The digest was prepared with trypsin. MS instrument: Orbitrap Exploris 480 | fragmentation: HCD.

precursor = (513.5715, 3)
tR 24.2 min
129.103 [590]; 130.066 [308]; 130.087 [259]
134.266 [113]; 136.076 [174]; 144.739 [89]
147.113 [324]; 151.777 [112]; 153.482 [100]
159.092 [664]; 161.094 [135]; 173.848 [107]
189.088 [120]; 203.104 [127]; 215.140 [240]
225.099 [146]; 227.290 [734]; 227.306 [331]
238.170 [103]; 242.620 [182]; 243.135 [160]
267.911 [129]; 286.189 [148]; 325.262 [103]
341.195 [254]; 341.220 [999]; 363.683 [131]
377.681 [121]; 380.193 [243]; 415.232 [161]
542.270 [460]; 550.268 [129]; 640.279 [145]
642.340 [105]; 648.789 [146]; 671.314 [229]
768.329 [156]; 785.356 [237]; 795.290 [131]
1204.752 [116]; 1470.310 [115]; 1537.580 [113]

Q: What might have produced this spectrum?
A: IEHSTWNESNHGK (confident)

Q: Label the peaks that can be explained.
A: y1 (147.113) | y3 (341.195) | y5 (542.270) | y6 (671.314) | y7 (785.356) | y11(2+) (648.789) | b2 (243.135) | b3 (380.193) | b6(2+) (377.681) | y1-H2O (129.103) | y1-NH3 (130.087) | y7-NH3 (768.329) | y11-NH3(2+) (640.279) | b5-H2O (550.268) | a2 (215.140) | immonium W (159.092)

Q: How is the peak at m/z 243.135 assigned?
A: m/z 243.135, ion b2, the first 2 residues (IE), charge 1+.